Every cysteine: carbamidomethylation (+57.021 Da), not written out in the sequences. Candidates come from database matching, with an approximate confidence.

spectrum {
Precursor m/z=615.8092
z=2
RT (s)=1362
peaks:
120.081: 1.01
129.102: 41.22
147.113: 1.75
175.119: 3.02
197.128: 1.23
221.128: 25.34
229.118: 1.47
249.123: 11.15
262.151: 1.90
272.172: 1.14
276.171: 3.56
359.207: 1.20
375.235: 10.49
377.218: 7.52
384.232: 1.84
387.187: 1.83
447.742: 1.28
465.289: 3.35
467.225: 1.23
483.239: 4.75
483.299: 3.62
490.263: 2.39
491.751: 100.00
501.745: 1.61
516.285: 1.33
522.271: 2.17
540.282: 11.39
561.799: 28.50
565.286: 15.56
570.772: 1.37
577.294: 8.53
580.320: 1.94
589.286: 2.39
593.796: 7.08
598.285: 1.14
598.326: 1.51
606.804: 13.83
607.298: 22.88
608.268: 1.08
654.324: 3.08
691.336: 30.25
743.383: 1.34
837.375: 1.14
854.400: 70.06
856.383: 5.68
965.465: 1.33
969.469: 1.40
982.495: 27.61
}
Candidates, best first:
  TFKYNSDLSR (prob. 99%)
Monoisotopic mass: 1229.6041 Da; Precursor error: -0.2 ppm; Bonds covered: 9 of 9; Measured neutral mass: 1229.604 Da; Residues whose order the peaks leave open: none
Ions assigned: 120.081 -> Imm-F | 175.119 -> y1 | 221.128 -> a2 | 229.118 -> internal DL | 249.123 -> b2 | 262.151 -> y2 | 276.171 -> internal FK | 359.207 -> b3-H2O | 375.235 -> y3 | 377.218 -> b3 | 483.239 -> y8-NH3^2+ | 490.263 -> y4 | 491.751 -> y8^2+ | 522.271 -> b4-H2O | 540.282 -> b4 | 565.286 -> y9^2+ | 577.294 -> y5 | 606.804 -> precursor-H2O^2+ | 607.298 -> precursor-NH3^2+ | 654.324 -> b5 | 691.336 -> y6 | 837.375 -> y7-NH3 | 854.400 -> y7 | 856.383 -> b7 | 965.465 -> y8-NH3 | 969.469 -> b8 | 982.495 -> y8

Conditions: Dissociation method: HCD. The peptides are synthetic standards.